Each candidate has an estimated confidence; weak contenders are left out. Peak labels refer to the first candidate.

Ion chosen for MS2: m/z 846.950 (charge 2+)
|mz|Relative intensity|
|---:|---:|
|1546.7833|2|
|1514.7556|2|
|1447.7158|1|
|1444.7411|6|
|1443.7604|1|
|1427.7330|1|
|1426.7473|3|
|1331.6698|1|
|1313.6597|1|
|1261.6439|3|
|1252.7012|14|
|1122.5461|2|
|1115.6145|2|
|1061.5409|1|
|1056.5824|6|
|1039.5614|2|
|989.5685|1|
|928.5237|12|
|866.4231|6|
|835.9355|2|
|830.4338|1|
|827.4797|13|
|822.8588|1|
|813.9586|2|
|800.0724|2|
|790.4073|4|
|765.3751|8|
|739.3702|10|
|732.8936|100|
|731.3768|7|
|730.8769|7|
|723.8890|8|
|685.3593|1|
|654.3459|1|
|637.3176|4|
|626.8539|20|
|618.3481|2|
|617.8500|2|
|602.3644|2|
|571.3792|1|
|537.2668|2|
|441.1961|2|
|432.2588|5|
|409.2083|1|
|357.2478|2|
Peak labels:
- y3, 432.2588
- y5, 602.3644
- y7, 827.4797
- y8, 928.5237
- y9, 1056.5824
- y11, 1252.7012
- y11^2, 626.8539
- y13^2, 732.8936
- y14^2, 790.4073
- b4, 441.1961
- b6, 637.3176
- b7, 765.3751
- b8, 866.4231
- b12, 1261.6439
- b13, 1447.7158
- b14, 1546.7833
- y9-17, 1039.5614
- y11-18^2, 617.8500
- y13-18^2, 723.8890
- int(PDPV), 409.2083
- int(PDPVQ), 537.2668
- y11-18^2 isotope, 618.3481
Candidate: LDPDPVQTPQGLWVK, secure, 99%
Modified residues: none; Calculated mass: 1691.8883 Da; Matched intensity: 79%; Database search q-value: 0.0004

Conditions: For digestion, trypsin was used. The spectra come from LTQ Orbitrap Velos, and fragmentation was by CID.